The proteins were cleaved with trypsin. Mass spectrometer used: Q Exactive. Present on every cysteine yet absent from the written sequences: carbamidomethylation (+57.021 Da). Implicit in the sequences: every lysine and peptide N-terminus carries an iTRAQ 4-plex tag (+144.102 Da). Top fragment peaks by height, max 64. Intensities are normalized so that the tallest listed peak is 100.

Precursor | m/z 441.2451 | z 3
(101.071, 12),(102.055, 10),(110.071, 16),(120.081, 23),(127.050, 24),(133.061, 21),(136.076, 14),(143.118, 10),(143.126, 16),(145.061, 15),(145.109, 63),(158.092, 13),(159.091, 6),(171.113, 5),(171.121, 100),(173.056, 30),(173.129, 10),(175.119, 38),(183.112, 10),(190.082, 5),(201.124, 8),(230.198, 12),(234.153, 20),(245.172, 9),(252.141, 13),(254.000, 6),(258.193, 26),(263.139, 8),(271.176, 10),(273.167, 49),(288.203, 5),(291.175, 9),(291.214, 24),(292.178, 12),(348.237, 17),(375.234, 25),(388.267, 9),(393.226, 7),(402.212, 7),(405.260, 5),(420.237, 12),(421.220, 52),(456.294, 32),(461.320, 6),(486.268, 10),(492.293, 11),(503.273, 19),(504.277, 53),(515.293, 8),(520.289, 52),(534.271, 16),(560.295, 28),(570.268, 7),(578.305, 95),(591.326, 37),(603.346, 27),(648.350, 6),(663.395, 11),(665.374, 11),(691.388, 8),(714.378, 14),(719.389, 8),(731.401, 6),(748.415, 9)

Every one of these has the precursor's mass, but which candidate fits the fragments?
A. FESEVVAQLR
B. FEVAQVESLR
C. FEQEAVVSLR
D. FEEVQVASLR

Candidate B. b and y ions matched to peaks: 4 for A, 11 for B, 5 for C and 5 for D.

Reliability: 99%
Fragment ions: 101.071 = immonium Q, 102.055 = immonium E, 120.081 = immonium F, 145.109 = intact tag, 158.092 = y1-NH3, 175.119 = y1, 271.176 = y2-NH3, 288.203 = y2, 292.178 = b1, 375.234 = y3, 393.226 = a2, 421.220 = b2, 486.268 = y4-H2O, 492.293 = a3, 504.277 = y4, 520.289 = b3, 591.326 = b4, 603.346 = y5, 691.388 = a5, 714.378 = y6-NH3, 719.389 = b5, 731.401 = y6